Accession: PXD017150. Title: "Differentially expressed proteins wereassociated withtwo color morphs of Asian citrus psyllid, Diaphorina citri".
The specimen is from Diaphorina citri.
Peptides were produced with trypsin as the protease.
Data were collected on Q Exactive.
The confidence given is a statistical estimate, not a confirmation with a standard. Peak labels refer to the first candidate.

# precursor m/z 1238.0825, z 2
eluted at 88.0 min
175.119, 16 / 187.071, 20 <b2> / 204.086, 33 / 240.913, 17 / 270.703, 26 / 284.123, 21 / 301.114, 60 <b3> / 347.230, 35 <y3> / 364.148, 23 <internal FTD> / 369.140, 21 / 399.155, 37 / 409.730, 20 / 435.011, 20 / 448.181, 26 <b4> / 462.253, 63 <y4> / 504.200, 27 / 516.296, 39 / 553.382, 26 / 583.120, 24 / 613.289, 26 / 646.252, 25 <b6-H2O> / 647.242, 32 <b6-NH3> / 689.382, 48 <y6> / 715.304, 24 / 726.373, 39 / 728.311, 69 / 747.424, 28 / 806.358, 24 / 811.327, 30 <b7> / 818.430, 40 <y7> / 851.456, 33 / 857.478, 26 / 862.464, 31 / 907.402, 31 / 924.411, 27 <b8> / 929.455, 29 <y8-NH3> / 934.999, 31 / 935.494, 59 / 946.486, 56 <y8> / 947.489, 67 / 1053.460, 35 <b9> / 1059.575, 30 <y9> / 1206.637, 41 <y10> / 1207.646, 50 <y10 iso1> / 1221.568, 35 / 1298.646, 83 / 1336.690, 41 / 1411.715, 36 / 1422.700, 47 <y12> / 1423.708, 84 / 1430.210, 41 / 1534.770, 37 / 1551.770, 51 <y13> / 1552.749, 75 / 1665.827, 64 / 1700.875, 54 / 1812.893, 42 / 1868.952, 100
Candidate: DANFTDFLESEFLQEQVDSIK (confidence 99%)
Modifications: none
Backbone bonds with an ion: 13 of 20
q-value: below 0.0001
From protein: Ferritin (LOC103521554, A0A1S3DML7)
Neutral mass: 2474.150 Da
Residues the ladder does not order: D1-A2, T5-F7, S10-E11, Q16-V17, S19-K21